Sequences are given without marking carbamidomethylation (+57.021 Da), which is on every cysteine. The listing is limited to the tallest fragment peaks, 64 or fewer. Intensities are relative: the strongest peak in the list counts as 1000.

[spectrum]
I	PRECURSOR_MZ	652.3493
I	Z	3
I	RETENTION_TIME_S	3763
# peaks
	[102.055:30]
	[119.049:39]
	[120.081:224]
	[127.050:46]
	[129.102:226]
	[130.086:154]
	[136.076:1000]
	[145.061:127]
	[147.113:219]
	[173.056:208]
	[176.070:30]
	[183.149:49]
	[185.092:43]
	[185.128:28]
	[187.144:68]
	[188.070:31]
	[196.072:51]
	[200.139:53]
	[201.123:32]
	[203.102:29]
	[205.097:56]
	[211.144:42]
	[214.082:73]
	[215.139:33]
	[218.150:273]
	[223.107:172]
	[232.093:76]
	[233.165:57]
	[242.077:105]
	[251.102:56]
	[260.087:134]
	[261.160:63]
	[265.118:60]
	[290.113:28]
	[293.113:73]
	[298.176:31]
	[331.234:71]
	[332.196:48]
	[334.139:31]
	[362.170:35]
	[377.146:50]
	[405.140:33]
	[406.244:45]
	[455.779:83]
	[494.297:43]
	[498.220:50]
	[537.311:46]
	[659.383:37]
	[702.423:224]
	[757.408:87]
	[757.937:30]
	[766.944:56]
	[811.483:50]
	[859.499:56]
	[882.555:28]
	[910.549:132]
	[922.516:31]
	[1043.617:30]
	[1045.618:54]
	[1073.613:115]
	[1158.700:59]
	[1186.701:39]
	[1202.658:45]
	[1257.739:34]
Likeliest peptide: DGSYEPLSRPLFVYIAK
Assignment confidence: 0.99
Also possible: none close
Modifications: none
Precursor error: +3.1 ppm
Intensity explained: 70%
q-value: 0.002
From protein: Phosphate-binding protein (Synpcc7942_2444, Q31KE5)
Location: 254-270
Organism: Synechococcus elongatus
Neutral mass: 1954.026 Da
Interpreted peaks:
  136.076 Imm-Y
  218.150 y2
  129.102 y1-H2O
  702.423 y12²⁺
  120.081 Imm-F
  147.113 y1
  173.056 b2
  223.107 internal SY-CO
  130.086 y1-NH3
  260.087 b3
  145.061 a2
  242.077 b3-H2O
  232.093 a3
  293.113 internal YE
  331.234 y3
  261.160 internal LF
  265.118 internal YE-CO
  233.165 internal LF-CO
  766.944 y13²⁺
  251.102 internal SY
  200.139 y2-H2O
  183.149 internal PL-CO
  494.297 y4
  211.144 internal PL
  405.140 b4-H2O
  201.123 y2-NH3
  298.176 internal PLS
  757.937 y13-H2O²⁺
  102.055 Imm-E
  185.128 internal IA

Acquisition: This sample is of Synechococcus elongatus PCC 7942 = FACHB-805 origin. Conditions of this sample: strain: PCC 7942; material: isolated thylakoid membranes; genotype: wild type; medium: BG11; treatment: growth light (40 µmol photons m-2 s-1); time: 14 days. Proteolysis: trypsin. The data come from Q Exactive.